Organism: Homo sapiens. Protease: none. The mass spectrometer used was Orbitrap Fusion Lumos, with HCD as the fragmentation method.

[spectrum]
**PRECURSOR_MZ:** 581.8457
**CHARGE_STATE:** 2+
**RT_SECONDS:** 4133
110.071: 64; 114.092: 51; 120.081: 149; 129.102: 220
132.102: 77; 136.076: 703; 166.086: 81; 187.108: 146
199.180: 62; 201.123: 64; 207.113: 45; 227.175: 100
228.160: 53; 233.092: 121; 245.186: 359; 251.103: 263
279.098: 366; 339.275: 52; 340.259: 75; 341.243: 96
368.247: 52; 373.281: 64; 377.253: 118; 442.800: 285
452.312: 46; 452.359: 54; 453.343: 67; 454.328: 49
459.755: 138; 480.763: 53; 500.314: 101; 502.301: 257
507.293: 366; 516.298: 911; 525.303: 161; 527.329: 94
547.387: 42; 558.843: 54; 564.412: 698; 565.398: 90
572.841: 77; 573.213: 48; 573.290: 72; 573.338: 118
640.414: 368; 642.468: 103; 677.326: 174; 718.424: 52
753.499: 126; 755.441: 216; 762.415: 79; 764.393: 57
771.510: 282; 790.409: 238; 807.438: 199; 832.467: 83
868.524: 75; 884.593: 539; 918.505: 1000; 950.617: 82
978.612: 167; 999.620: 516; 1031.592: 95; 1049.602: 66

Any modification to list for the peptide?
No modifications to list.

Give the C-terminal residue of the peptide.
Leucine or isoleucine, i.e. L/I.

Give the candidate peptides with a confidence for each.
YDLERIKLL [99%]

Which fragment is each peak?
  114.092 y1-H2O
  132.102 y1
  136.076 Imm-Y
  227.175 y2-H2O
  245.186 y2
  251.103 a2
  279.098 b2
  373.281 y3
  377.253 y6-H2O^2
  442.800 y7^2
  459.755 b7^2
  500.314 y8^2
  507.293 b8-H2O^2
  516.298 b8^2
  527.329 internal ERIK
  572.841 precursor-H2O^2
  573.338 precursor-NH3^2
  642.468 y5
  677.326 b5
  753.499 y6-H2O
  762.415 a6
  771.510 y6
  790.409 b6
  884.593 y7
  918.505 b7
  999.620 y8
  1031.592 b8